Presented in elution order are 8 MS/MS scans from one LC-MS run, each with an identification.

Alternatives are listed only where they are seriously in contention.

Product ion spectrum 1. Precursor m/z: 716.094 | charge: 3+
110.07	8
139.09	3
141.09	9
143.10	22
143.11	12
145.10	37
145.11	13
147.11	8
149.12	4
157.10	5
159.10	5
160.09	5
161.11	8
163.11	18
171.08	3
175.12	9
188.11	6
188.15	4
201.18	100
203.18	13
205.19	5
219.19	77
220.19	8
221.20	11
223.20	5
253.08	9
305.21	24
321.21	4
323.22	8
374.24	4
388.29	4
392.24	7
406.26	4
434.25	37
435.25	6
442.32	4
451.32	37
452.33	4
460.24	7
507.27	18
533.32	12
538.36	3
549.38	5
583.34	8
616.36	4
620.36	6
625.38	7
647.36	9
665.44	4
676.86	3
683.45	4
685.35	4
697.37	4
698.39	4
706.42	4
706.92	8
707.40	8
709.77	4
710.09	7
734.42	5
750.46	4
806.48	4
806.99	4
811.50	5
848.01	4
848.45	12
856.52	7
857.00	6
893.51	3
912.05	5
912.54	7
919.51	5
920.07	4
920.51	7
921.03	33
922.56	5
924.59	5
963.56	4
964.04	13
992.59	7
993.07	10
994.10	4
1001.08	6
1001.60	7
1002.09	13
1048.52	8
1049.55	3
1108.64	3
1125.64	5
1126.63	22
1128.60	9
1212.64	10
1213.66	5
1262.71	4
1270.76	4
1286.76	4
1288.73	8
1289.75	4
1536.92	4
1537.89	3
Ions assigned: 451.32 = y1 +K(itraq8), 442.32 = y2++ +K(itraq8), 549.38 = y4++ +TL, 806.99 = y9++, 856.52 = y10++ +V, 434.25 = b1 +(itraq8)-E, 533.32 = b2 +V, 647.36 = b3 +N, 848.45 = b5 +SN, 1048.52 = b7 +AE, 848.01 = y10-NH3++, 406.26 = a1, 710.09 = p-NH3+++
Candidates:
1) (itraq8)-EVNSNAETLK(itraq8)K(itraq8) picked at isotope +1 | 0.99

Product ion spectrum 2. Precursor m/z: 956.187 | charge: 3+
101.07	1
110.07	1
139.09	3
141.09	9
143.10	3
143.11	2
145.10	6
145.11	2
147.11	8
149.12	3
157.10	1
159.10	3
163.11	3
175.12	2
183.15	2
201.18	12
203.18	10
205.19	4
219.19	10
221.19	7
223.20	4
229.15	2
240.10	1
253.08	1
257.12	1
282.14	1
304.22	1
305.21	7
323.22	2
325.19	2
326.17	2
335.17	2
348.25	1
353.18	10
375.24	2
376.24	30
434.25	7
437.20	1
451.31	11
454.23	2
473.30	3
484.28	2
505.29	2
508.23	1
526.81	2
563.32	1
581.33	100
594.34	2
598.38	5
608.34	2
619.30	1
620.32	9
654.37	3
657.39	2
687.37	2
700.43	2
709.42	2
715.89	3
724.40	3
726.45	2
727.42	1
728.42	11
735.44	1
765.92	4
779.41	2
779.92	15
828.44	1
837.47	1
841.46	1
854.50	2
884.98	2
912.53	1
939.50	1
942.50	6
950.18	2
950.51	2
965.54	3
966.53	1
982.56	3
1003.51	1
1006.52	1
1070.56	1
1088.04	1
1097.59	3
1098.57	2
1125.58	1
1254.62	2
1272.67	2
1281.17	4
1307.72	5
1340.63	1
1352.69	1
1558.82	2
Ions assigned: 451.31 = y1 +K(itraq8), 598.38 = y2 +F, 726.45 = y3 +Q, 854.50 = y4 +Q, 982.56 = y5 +Q, 1097.59 = y6 +D, 1307.72 = y8 +PL, 654.37 = y8++, 434.25 = b1 +(itraq8)-E, 505.29 = b2 +A, 620.32 = b3 +D, 526.81 = b4++ +K(itraq8), 608.34 = b5++ +Y, 687.37 = b7++ +TG, 715.89 = b8++ +G, 1558.82 = b9 +Q, 779.92 = b9++, 828.44 = b10++ +P, 884.98 = b11++ +L, 942.50 = b12++ +D, 1006.52 = b13++ +Q, 1070.56 = b14++ +Q, 709.42 = y3-NH3, 837.47 = y4-NH3, 965.54 = y5-NH3, 1125.58 = b15-H2O++, 950.18 = p-NH3+++, 326.17 = PLD internal, 454.23 = QPLD internal, 101.07 = imm(Q)
Candidates:
1) (itraq8)-EADK(itraq8)YTGGQPLDQQQFK(itraq8) picked at isotope +1 | 0.99

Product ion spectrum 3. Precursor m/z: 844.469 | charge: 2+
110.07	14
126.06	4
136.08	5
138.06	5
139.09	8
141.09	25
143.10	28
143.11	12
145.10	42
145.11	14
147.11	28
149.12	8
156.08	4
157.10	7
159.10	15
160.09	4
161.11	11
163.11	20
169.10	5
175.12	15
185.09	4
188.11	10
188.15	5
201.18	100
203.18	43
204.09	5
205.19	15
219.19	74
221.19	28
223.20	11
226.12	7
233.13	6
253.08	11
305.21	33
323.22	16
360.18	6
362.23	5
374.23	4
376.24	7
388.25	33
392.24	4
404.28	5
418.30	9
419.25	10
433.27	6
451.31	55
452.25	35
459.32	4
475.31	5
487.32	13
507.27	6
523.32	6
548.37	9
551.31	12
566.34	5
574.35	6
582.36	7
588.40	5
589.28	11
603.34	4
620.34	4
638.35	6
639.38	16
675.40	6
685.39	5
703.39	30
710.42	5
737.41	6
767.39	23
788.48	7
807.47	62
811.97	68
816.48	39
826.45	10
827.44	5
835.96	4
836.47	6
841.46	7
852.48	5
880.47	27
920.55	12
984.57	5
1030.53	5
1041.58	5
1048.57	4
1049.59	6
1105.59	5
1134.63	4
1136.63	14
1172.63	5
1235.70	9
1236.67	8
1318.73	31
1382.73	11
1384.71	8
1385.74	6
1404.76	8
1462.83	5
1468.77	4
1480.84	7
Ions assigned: 451.31 = y1 +K(itraq8), 582.36 = y2 +M, 639.38 = y3 +G, 710.42 = y4 +A, 807.47 = y5 +P, 920.55 = y6 +L, 1049.59 = y7 +E, 1136.63 = y8 +S, 1235.70 = y9 +V, 452.25 = b1 +(itraq8)-M(ox), 551.31 = b2 +V, 638.35 = b3 +S, 767.39 = b4 +E, 880.47 = b5 +L, 1048.57 = b7 +PA, 1105.59 = b8 +G, 487.32 = b2-CH4SO, 574.35 = b3-CH4SO, 620.34 = b3-H2O, 703.39 = b4-CH4SO, 816.48 = b5-CH4SO, 984.57 = b7-CH4SO, 1041.58 = b8-CH4SO, 1172.63 = b9-CH4SO, 523.32 = a2, 852.48 = a5, 811.97 = p-CH4SO++, 226.12 = PAG internal
Candidates:
1) (itraq8)-M(ox)VSELPAGMK(itraq8) picked at isotope +1 | 0.99

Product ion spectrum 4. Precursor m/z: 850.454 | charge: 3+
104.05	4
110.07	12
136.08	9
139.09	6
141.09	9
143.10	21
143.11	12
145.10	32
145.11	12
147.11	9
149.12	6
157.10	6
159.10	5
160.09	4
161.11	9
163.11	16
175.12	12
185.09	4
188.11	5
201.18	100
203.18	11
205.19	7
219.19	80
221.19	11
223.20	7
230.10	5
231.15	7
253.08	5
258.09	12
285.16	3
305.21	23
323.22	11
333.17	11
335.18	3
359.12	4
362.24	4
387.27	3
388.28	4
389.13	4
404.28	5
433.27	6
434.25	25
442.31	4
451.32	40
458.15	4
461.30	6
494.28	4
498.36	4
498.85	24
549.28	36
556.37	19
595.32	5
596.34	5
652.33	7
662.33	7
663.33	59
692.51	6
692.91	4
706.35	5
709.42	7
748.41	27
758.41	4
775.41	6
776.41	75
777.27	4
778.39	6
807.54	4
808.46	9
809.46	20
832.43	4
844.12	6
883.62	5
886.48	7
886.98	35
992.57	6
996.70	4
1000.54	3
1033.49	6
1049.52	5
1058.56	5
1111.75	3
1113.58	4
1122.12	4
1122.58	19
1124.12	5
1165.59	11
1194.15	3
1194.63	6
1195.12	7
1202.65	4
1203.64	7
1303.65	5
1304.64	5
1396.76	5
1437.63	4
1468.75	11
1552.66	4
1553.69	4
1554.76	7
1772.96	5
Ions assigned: 451.32 = y1 +K(itraq8), 883.62 = y2 +K(itraq8), 442.31 = y2++, 996.70 = y3 +L, 498.85 = y3++, 556.37 = y4++ +D, 692.91 = y7++ +SAD, 1772.96 = y10 +PC(cam)M, 886.98 = y10++, 1000.54 = y12++ +NI, 434.25 = b1 +(itraq8)-E, 549.28 = b2 +N(deam), 663.33 = b3 +N, 776.41 = b4 +I, 1033.49 = b6 +PC(cam), 1437.63 = b10, 1552.66 = b11 +D, 1049.52 = b13++ +LK(itraq8), 748.41 = a4, 844.12 = p-H2O+++, 389.13 = PC(cam)M internal, 104.05 = imm(M), 305.21 = whole tag
Candidates:
1) (itraq8)-EN(deam)NIPC(cam)MSADDLK(itraq8)K(itraq8) picked at isotope +1 | 0.90

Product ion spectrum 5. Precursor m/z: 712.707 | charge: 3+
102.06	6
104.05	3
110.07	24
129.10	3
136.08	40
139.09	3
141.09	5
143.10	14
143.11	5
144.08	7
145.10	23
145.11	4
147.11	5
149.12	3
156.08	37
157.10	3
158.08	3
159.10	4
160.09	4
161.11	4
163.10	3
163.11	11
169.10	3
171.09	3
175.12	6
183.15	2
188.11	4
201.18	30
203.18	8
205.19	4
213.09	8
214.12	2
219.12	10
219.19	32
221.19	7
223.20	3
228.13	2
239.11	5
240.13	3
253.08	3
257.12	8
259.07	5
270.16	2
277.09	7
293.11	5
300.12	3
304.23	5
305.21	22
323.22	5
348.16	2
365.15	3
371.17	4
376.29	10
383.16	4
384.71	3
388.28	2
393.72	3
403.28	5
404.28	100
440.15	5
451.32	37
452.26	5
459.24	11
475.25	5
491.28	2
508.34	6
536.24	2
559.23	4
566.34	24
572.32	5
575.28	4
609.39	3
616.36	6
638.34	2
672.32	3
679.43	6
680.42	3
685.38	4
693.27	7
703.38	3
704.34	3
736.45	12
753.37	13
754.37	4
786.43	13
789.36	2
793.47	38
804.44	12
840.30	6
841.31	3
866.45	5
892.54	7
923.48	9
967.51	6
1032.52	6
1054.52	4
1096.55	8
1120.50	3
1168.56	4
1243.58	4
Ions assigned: 451.32 = y1 +K(itraq8), 566.34 = y2 +D, 679.43 = y3 +L, 736.45 = y4 +G, 793.47 = y5 +G, 892.54 = y6 +V, 404.28 = b1 +(itraq8)-V, 616.36 = b3 +PD, 703.38 = b4 +S, 804.44 = b5 +T, 967.51 = b6 +Y, 1096.55 = b7 +E, 1243.58 = b8 +M(ox), 685.38 = b4-H2O, 786.43 = b5-H2O, 376.29 = a1, 214.12 = VGG internal, 228.13 = GGL internal, 300.12 = PDS internal, 440.15 = YEM(ox) internal, 693.27 = PDSTYE internal, 102.06 = imm(E), 104.05 = imm(M), 136.08 = imm(Y), 305.21 = whole tag
Candidates:
1) (itraq8)-VPDSTYEM(ox)VGGLDK(itraq8) picked at isotope +1 | 0.99

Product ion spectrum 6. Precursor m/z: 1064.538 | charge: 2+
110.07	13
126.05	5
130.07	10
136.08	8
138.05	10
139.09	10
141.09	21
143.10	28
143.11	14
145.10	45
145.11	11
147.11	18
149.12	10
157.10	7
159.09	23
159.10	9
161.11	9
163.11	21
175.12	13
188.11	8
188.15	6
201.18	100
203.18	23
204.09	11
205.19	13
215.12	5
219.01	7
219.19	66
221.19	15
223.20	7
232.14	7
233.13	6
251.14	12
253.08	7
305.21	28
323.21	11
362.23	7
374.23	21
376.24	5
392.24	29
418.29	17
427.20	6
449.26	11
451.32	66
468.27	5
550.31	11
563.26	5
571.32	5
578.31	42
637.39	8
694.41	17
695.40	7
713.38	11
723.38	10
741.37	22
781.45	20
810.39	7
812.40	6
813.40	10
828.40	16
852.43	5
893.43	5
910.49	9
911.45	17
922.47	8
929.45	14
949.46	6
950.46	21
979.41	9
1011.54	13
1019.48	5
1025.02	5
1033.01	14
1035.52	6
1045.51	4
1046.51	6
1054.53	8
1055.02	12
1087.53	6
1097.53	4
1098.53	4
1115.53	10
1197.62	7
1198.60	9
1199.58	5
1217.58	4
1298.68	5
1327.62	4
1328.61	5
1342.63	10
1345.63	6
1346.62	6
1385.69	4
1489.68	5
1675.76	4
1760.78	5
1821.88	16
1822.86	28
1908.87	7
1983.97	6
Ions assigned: 451.32 = y1 +K(itraq8), 637.39 = y2 +W, 694.41 = y3 +G, 781.45 = y4 +S, 910.49 = y5 +E, 1011.54 = y6 +T, 1197.62 = y7 +W, 1298.68 = y8 +T, 1385.69 = y9 +S, 392.24 = b1 +(itraq8)-S, 449.26 = b2 +G, 578.31 = b3 +E, 741.37 = b4 +Y, 828.40 = b5 +S, 929.45 = b6 +T, 1115.53 = b7 +W, 1345.63 = b9 +TE, 1489.68 = b11 +SG, 1675.76 = b12 +W, 810.39 = b5-H2O, 911.45 = b6-H2O, 1097.53 = b7-H2O, 1327.62 = b9-H2O, 550.31 = a3, 713.38 = a4, 1087.53 = a7, 1054.53 = p-H2O++, 1055.02 = p-NH3++, 136.08 = imm(Y), 159.09 = imm(W), 1098.53 = b7-H2O isotope
Candidates:
1) (itraq8)-SGEYSTWTESGWK(itraq8) picked at isotope +2 | 0.99

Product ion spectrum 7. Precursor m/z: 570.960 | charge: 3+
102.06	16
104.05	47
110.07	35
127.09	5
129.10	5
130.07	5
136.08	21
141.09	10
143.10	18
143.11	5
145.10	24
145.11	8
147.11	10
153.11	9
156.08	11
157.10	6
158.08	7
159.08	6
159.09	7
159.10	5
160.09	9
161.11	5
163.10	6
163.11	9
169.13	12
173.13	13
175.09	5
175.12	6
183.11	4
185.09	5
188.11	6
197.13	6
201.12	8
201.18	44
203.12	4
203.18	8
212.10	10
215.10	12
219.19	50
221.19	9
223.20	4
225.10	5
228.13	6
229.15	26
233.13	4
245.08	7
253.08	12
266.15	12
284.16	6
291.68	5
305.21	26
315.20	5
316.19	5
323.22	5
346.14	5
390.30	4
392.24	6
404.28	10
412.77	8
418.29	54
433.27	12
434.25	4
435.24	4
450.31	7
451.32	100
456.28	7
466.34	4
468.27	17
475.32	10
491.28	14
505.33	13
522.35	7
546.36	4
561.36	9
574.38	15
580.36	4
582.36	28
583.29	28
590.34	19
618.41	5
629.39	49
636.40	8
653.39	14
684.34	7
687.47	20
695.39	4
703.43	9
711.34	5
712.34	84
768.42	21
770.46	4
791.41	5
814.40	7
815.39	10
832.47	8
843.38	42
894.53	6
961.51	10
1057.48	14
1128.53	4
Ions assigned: 451.32 = y1 +K(itraq8), 582.36 = y2 +M, 291.68 = y2++, 653.39 = y3 +A, 768.42 = y4 +D, 434.25 = y5++ +V, 468.27 = b1 +(itraq8)-Y, 583.29 = b2 +D, 712.34 = b3 +E, 843.38 = b4 +M, 1057.48 = b6 +VD, 1128.53 = b7 +A, 684.34 = a3, 815.39 = a4, 346.14 = MVD internal, 102.06 = imm(E), 104.05 = imm(M), 136.08 = imm(Y), 305.21 = whole tag
Candidates:
1) (itraq8)-YDEMVDAMK(itraq8) picked at isotope +1 | 0.99

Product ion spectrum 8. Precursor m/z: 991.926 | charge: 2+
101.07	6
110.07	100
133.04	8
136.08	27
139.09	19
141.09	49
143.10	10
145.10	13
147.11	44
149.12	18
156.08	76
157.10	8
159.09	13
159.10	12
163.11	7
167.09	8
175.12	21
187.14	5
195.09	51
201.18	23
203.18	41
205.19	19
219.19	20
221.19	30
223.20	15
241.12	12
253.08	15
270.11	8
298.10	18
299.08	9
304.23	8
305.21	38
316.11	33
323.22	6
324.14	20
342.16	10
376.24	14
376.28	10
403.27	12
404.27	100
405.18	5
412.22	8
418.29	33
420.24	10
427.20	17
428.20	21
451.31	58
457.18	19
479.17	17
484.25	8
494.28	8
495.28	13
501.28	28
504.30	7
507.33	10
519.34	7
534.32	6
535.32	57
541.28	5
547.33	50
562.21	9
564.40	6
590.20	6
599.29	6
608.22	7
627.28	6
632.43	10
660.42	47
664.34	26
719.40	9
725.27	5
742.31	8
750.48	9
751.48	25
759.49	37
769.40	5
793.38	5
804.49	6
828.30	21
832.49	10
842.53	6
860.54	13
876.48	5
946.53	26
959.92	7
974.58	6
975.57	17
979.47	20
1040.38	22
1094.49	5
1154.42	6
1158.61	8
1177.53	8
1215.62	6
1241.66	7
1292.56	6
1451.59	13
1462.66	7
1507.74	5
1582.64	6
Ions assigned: 175.12 = y1 +R, 501.28 = y4 +PTQ, 664.34 = y5 +Y, 793.38 = y6 +E, 979.47 = y7 +W, 1094.49 = y8 +D, 195.09 = b2 +HG, 342.16 = b3 +F, 457.18 = b4 +D, 627.28 = b6 +GL, 742.31 = b7 +D, 484.25 = y4-NH3, 1177.53 = y9-CH4SO, 1462.66 = y12-CH4SO, 324.14 = b3-H2O, 167.09 = a2, 599.29 = a6, 959.92 = p-CH4SO++, 101.07 = imm(Q), 110.07 = imm(H), 136.08 = imm(Y), 159.09 = imm(W)
Candidates:
1) HGFDGLDM(ox)DWEYPTQR | 0.99

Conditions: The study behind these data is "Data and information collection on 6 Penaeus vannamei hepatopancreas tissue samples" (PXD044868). The sample material stems from Penaeus vannamei. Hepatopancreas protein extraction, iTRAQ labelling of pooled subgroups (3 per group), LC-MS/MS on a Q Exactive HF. The sample: material: hepatopancreas; treatment: white spot syndrome virus infection; time: 12 h post infection. The protease here was trypsin. Spectra from Q Exactive HF.